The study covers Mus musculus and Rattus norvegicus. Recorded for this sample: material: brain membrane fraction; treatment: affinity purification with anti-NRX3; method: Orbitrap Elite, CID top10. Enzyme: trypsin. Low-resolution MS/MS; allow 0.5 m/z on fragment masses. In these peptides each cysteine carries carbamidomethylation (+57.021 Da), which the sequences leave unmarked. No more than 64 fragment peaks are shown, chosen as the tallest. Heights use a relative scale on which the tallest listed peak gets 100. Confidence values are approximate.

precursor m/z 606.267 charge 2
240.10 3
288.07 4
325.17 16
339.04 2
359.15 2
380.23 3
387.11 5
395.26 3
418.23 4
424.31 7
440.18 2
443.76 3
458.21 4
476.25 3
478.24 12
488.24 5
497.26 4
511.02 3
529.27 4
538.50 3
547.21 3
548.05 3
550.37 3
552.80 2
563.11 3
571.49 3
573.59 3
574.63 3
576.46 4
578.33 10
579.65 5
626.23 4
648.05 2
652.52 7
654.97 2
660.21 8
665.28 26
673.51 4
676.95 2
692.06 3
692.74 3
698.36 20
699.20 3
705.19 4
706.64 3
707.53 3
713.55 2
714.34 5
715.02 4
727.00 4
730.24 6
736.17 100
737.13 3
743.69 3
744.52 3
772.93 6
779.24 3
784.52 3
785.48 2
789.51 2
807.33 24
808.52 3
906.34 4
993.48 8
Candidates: {"SMSVAASCWGR": "99%"}
PTMs: only the fixed ones
Molecular formula: C49H78N16O16S2
Theoretical neutral mass: 1210.5223 Da
Share of listed intensity explained: 50%
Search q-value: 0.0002
Taxon: Mus musculus
Measured neutral mass: 1210.519 Da
Order not shown by the fragments: S1-M2, W9-R11
Identified fragments: 288.07 (b3-H2O); 387.11 (b4-H2O); 418.23 (y3); 458.21 (b5-H2O); 476.25 (b5); 529.27 (b6-H2O); 547.21 (b6); 578.33 (y4); 665.28 (y5); 736.17 (y6); 737.13 (y6 iso1); 807.33 (y7); 808.52 (y7 iso1); 906.34 (y8); 993.48 (y9)